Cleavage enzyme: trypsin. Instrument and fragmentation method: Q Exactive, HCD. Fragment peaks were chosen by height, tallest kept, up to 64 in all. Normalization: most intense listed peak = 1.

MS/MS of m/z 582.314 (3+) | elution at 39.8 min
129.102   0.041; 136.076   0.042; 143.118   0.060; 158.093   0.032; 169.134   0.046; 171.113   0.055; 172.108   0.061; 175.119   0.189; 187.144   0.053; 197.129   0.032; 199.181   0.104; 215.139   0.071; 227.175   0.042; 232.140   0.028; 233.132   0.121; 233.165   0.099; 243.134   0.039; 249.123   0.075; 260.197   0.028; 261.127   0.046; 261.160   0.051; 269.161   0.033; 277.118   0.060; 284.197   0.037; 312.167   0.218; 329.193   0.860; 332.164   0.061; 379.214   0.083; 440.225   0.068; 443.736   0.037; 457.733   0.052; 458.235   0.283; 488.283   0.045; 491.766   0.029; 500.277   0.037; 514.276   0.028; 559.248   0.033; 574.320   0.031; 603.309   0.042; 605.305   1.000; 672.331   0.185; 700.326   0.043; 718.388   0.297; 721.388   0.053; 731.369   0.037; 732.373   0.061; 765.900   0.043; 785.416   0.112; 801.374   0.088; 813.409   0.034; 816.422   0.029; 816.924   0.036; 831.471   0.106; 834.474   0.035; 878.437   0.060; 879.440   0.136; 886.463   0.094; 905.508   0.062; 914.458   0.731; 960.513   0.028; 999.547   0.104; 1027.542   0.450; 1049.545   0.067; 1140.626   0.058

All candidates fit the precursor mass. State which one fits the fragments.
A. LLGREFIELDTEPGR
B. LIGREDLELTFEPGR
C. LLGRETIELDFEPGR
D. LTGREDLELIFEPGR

D: LTGREDLELIFEPGR.

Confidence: very high
Fragment matches:
y(1)-NH3: 158.093
y(1): 175.119
a(2): 187.144
b(2)-H2O: 197.129
int. LI-CO: 199.181
b(2): 215.139
int. LI: 227.175
y(2): 232.140
int. IF-CO: 233.165
int. LE: 243.134
int. FE-CO: 249.123
int. IF: 261.160
int. FE: 277.118
y(3)-NH3: 312.167
y(3): 329.193
y(4)-H2O: 440.225
b(8)++: 457.733
y(4): 458.235
b(9)++: 514.276
y(5): 605.305
b(6): 672.331
y(6): 718.388
y(13)++: 765.900
b(7): 785.416
y(14)++: 816.422
y(14)++ M+1: 816.924
y(7): 831.471
a(8): 886.463
b(8): 914.458
y(8): 960.513
a(9): 999.547
b(9): 1027.542
b(10): 1140.626
Probable co-eluting peptide: IGIFQDLAER, charge 2, m/z 581.32; its peaks: b(2) 171.113, b(3) 284.197, y(4) 488.283, y(5) 603.309, y(6) 731.369, y(7) 878.437